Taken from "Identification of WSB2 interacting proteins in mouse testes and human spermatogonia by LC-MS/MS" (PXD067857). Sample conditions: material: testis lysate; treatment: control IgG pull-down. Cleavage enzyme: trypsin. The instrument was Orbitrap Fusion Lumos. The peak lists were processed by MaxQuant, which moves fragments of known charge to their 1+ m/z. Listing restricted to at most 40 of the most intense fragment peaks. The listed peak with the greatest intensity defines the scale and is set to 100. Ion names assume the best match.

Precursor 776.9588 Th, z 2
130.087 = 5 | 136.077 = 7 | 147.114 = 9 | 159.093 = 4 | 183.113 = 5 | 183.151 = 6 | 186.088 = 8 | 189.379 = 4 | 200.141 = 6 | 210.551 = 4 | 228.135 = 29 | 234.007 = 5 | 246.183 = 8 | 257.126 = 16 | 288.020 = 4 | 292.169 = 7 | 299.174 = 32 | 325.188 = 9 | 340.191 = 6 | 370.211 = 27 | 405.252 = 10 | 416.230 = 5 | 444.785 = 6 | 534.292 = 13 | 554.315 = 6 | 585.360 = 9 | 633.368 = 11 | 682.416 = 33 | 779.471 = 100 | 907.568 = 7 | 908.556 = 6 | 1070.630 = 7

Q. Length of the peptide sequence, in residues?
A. Residue count: 14.

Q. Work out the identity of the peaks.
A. y1 +K = 147.11 | y2 +V = 246.18 | y5 +PLE = 585.36 | y6 +P = 682.42 | y7 +P = 779.47 | y8 +K = 907.57 | y9 +Y = 1070.63 | b2 +IN = 228.14 | b3 +A = 299.17 | b4 +A = 370.21 | y1-NH3 = 130.09 | a2 = 200.14 | int NA = 186.09 | int NAA = 257.13 | int YK = 292.17 | int PLE = 340.19 | int IYK = 405.25 | int PPPLE = 534.29 | int PPPLEV = 633.37 | imm(Y) = 136.08

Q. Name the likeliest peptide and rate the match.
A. INAAIYKPPPLEVK
P(correct): 99%
Alternatives: none in contention

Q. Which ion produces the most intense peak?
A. m/z 779.471: y7, the last 7 residues (PPPLEVK), charge 1+.

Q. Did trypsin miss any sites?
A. No, none.

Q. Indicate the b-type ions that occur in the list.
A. b2, b3 and b4.

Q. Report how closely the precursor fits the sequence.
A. That is an error of +0.4 ppm, since the calculated m/z is 776.9585.